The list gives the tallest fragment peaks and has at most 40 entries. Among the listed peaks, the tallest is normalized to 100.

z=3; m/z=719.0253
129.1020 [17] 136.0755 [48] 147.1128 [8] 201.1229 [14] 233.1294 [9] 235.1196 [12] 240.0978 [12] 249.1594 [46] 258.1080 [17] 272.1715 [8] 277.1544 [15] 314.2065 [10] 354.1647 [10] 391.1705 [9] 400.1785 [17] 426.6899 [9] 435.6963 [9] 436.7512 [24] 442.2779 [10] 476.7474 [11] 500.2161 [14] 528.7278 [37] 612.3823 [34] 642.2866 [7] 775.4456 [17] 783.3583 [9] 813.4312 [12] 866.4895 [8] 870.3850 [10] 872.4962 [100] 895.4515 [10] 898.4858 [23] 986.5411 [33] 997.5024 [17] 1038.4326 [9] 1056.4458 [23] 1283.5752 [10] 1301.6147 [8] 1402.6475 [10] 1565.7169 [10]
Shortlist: {"HPHGPDASAEGLNPYGLVAPR": 0.99}
Modifications: none
Elemental formula: C95H143N29O29
Error: -3.1 ppm
Share of listed intensity explained: 67%
Protein match: Fermitin family homolog 3 (FERMT3, Q86UX7)
Protein's organism: Homo sapiens
Measured neutral mass: 2154.054 Da
Order not fixed by the main ion series: H1-P2, H3-S8, G16-L17, V18-A19, P20-R21
Assignments:
129.1020 [17] [?] 136.0755 [48] [Imm-Y] 147.1128 [8] [?] 201.1229 [14] [?] 233.1294 [9] [?] 235.1196 [12] [b2] 240.0978 [12] [internal AEG-H2O] 249.1594 [46] [?] 258.1080 [17] [internal AEG] 272.1715 [8] [y2] 277.1544 [15] [?] 314.2065 [10] [?] 354.1647 [10] [b3-H2O] 391.1705 [9] [b8-H2O(2+)] 400.1785 [17] [b8(2+)] 426.6899 [9] [b9-H2O(2+)] 435.6963 [9] [b9(2+)] 436.7512 [24] [y8(2+)] 442.2779 [10] [y4] 476.7474 [11] [?] 500.2161 [14] [b10(2+)] 528.7278 [37] [b11(2+)] 612.3823 [34] [y6] 642.2866 [7] [b13(2+)] 775.4456 [17] [y7] 783.3583 [9] [?] 813.4312 [12] [?] 866.4895 [8] [?] 870.3850 [10] [b9] 872.4962 [100] [y8] 895.4515 [10] [?] 898.4858 [23] [?] 986.5411 [33] [y9] 997.5024 [17] [?] 1038.4326 [9] [b11-H2O] 1056.4458 [23] [b11] 1283.5752 [10] [b13] 1301.6147 [8] [?] 1402.6475 [10] [?] 1565.7169 [10] [?]

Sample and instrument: The sample is from Homo sapiens. The method of fragmentation was HCD.